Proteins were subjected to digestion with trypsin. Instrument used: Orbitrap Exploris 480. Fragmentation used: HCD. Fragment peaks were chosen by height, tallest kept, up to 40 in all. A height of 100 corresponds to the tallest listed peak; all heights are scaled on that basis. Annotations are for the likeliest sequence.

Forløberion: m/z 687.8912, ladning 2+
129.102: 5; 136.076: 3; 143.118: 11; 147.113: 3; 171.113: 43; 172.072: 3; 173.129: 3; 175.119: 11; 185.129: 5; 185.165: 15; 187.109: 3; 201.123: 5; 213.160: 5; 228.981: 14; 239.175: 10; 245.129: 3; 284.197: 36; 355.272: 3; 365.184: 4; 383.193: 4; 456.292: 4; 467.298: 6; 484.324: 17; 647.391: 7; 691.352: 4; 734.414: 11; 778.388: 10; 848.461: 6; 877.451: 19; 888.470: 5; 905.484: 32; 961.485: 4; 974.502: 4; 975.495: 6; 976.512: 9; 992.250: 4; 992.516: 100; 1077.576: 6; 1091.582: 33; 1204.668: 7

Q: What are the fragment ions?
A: {"175.119": "y1", "484.324": "y4", "647.391": "y5", "734.414": "y6", "848.461": "y7", "905.484": "y8", "992.516": "y9", "1091.582": "y10", "1204.668": "y11", "171.113": "b2", "284.197": "b3", "467.298": "y4-NH3", "974.502": "y9-H2O", "975.495": "y9-NH3", "143.118": "a2", "172.072": "internal GN", "185.129": "internal AL", "185.165": "internal LV-CO", "187.109": "internal VS", "213.160": "internal LV", "136.076": "immonium Y"}

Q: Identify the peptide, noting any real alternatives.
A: VALVSGNSYPVLR (prob. 99%)
Probably co-isolated: EGITVVSNASPFR (2+, m/z 688.86): y6 691.352, y7 778.388, y8 877.451, y10 1077.576